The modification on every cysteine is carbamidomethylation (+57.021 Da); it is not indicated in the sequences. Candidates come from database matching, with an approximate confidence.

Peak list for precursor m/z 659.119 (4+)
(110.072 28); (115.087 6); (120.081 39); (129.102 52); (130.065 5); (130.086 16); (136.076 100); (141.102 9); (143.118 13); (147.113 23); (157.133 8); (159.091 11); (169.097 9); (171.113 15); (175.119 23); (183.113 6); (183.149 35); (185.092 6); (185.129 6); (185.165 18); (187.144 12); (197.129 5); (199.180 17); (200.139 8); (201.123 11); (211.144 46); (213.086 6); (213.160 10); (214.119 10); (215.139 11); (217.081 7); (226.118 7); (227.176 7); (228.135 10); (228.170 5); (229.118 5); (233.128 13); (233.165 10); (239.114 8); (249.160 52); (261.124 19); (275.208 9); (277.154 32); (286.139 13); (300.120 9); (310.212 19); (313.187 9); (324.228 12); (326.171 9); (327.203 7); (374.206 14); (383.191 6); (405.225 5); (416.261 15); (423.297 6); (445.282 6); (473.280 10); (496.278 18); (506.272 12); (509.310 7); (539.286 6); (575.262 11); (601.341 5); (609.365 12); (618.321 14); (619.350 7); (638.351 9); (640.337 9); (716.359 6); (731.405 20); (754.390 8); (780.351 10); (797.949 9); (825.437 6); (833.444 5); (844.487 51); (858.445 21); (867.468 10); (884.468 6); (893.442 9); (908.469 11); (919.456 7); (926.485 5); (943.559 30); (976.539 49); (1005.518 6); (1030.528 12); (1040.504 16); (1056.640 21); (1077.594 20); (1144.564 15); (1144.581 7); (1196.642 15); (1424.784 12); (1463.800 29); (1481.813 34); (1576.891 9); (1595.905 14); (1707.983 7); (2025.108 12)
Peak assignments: 147.11 -> y1, 275.21 -> y2, 509.31 -> y4, 638.35 -> y5, 976.54 -> y9, 1077.59 -> y10, 1424.78 -> y13, 1481.81 -> y14, 797.95 -> y15^2, 1707.98 -> y16, 2025.11 -> y19, 171.11 -> b2, 286.14 -> b3, 383.19 -> b4, 496.28 -> b5, 609.37 -> b6, 825.44 -> b8, 926.49 -> b9, 129.10 -> y1-H2O, 130.09 -> y1-NH3, 1196.64 -> y11-H2O, 1463.80 -> y14-H2O, 1576.89 -> y15-H2O, 908.47 -> b9-H2O, 143.12 -> a2, 324.23 -> int PLL, 326.17 -> int DPL, 405.23 -> int GPLH, 539.29 -> int PAAVEA, 110.07 -> immonium H, 136.08 -> immonium Y
Leading candidate: IGDPLLSETLIGPLHTPAAVEAYKK (firm, 99%)
Theoretical neutral mass: 2632.4476 Da | Backbone bonds with an ion: 16 of 24 | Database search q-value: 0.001

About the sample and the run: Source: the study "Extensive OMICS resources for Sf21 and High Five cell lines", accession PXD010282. Species in the dataset: Spodoptera frugiperda and Trichoplusia ni. The sample: strain: Sf21; material: cells; extract: tryptic peptides, high pH reversed-phase prefractionated; method: MaxQuant Andromeda peak list, HCD FTMS. The proteins had been digested by trypsin. Peaks come from MaxQuant's processed lists, in which most multiply charged fragments are given as 1+.